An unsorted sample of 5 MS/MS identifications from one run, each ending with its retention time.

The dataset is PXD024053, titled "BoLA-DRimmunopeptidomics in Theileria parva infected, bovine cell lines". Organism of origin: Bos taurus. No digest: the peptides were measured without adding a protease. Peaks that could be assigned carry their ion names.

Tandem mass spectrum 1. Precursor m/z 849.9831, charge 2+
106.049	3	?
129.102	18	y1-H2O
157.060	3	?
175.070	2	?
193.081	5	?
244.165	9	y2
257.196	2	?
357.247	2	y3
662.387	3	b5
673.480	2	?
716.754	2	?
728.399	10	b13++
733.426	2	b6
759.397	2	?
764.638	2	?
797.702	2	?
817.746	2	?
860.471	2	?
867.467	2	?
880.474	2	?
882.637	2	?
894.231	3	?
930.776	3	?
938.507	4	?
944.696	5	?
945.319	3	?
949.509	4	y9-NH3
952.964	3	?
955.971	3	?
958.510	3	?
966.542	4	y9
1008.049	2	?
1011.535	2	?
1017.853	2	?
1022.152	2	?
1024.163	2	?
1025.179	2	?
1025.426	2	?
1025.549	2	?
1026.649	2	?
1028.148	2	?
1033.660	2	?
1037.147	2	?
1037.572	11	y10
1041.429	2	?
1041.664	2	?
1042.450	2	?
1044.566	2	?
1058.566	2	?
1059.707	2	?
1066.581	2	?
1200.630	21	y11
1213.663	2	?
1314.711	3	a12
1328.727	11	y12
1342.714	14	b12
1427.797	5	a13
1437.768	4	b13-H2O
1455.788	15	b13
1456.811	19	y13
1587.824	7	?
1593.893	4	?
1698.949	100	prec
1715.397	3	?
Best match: LEKKYASSANLHLPK
Est. probability: 0.99
Recorded at 29.6 min

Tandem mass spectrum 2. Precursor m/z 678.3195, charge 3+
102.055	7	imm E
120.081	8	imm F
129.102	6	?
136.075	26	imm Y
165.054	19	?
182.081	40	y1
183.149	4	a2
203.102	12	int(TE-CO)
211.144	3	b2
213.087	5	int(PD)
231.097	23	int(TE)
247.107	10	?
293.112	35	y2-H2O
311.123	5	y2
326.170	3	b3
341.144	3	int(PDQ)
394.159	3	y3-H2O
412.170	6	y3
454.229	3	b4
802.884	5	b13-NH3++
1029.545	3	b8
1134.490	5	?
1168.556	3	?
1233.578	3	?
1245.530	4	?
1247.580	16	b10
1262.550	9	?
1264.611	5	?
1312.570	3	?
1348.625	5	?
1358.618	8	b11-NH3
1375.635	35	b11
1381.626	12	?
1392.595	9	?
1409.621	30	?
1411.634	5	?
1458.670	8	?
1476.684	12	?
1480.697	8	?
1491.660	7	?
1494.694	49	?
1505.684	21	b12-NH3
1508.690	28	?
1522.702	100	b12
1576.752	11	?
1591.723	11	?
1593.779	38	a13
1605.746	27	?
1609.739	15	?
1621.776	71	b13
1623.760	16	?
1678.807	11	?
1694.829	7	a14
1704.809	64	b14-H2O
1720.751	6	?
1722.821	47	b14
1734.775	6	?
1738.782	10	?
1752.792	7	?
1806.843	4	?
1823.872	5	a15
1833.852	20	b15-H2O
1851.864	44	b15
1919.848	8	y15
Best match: LPDQYRKQCDQFVTEY
Est. probability: 0.99
Recorded at 49.1 min

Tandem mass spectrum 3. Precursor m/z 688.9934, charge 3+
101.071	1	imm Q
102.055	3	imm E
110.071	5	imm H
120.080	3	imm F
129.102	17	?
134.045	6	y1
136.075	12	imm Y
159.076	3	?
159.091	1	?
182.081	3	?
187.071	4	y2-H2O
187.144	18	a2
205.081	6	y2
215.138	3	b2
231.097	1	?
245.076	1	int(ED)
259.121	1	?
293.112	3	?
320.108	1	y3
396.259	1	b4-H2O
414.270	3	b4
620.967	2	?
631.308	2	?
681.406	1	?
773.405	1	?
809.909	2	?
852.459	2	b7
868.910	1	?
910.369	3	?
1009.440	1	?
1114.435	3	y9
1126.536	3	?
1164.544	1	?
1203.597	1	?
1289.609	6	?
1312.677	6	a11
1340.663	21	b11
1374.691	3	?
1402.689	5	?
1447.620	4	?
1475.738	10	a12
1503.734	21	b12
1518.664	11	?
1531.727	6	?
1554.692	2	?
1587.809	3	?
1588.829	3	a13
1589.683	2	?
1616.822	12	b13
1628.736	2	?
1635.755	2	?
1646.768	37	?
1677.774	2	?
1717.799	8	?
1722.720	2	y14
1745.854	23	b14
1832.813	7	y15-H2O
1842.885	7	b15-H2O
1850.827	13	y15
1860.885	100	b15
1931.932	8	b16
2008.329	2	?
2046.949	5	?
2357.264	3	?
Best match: TIKAFQYVHDHYLEDAD
Est. probability: 0.99
Recorded at 49.4 min

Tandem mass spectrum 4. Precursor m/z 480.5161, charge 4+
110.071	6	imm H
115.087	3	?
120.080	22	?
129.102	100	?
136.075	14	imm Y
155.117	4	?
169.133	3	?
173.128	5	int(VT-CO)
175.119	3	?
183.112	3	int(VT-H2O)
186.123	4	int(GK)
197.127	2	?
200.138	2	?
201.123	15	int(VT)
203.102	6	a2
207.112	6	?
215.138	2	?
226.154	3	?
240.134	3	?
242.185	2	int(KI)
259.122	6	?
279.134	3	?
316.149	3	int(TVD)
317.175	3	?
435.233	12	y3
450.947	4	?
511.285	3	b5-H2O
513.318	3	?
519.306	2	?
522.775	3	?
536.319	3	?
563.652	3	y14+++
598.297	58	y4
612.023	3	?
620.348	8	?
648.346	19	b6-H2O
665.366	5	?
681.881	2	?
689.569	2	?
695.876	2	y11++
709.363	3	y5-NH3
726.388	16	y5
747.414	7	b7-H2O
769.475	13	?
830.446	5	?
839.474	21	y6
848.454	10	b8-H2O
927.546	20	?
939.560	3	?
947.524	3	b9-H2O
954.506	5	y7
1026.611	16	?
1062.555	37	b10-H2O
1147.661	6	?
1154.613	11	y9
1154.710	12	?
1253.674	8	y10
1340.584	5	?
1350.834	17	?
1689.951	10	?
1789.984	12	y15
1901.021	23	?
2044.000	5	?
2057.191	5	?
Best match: ETGKIHVTVDLKYYRP
Est. probability: 0.99
Recorded at 41.4 min

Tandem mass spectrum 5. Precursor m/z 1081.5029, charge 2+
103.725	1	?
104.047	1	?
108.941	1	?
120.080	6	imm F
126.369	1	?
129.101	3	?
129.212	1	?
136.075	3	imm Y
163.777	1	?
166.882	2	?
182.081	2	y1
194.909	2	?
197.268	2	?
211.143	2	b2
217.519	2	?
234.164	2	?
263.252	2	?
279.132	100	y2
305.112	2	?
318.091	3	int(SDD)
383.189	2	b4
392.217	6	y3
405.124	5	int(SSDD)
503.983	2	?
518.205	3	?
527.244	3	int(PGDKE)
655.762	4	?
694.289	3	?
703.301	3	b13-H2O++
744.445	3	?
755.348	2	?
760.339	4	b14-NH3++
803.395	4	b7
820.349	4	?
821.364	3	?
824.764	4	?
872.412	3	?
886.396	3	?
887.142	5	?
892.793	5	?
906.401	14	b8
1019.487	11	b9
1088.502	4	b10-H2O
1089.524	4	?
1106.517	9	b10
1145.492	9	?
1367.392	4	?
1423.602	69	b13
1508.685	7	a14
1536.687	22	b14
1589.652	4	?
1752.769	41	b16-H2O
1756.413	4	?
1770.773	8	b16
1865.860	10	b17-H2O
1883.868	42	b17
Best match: IPGDKEYCISSDDLFSLPY
Est. probability: 0.99
Recorded at 78.6 min